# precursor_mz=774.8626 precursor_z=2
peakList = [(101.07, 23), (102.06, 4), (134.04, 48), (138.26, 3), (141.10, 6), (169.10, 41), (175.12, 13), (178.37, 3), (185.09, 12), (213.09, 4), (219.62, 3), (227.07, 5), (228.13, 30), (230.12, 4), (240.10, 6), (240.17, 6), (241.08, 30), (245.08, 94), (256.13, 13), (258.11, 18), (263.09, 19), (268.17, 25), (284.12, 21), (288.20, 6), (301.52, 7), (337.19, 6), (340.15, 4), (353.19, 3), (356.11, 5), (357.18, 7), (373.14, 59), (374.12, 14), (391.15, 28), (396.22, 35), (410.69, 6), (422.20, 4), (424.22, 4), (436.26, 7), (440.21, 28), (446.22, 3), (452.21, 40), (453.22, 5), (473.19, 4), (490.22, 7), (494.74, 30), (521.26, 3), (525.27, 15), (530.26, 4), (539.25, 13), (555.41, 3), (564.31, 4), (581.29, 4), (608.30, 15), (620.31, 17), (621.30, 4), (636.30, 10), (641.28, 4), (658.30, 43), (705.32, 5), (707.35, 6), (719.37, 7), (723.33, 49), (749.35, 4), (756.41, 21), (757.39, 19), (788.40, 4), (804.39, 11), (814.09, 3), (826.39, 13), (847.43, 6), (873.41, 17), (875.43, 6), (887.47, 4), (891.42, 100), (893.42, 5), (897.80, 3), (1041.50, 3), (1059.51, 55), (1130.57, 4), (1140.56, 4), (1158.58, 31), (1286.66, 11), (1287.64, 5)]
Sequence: SPSPAPADPAPAVQED, probability 99%
PTMs: none
Calculated mass: 1547.7104 Da
Error: +0.2 ppm
Cleavages seen: 9 of 15
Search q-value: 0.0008
Measured neutral mass: 1547.711 Da
Identified fragments: immonium Q 101.07 | immonium E 102.06 | y1 134.04 | int PA-CO 141.10 | int PA 169.10 | b2 185.09 | int DP 213.09 | int VQ 228.13 | int QE-CO 230.12 | int QE-H2O 240.10 | y2-H2O 245.08 | int SPA 256.13 | int QE 258.11 | y2 263.09 | int PAV 268.17 | int PAD 284.12 | int PAPA 337.19 | int VQE 357.18 | y3-H2O 373.14 | y3-NH3 374.12 | y3 391.15 | int PAVQ 396.22 | b5-H2O 422.20 | int PAPAV 436.26 | b5 440.21 | int PAPAD 452.21 | y4-NH3 473.19 | y4 490.22 | int PAVQE 525.27 | int PAPAVQ 564.31 | b7 608.30 | y6-NH3 641.28 | y6 658.30 | b8-H2O 705.32 | b8 723.33 | y8 826.39 | b10-H2O 873.41 | b10 891.42 | b12-H2O 1041.50 | b12 1059.51 | b13-H2O 1140.56 | b13 1158.58

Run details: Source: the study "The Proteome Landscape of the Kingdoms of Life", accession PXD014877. Experimental condition: organism: Gallus gallus; fraction: high-pH fraction 7. Proteins were digested with trypsin. The instrument in this experiment was Q Exactive; ions were fragmented by HCD.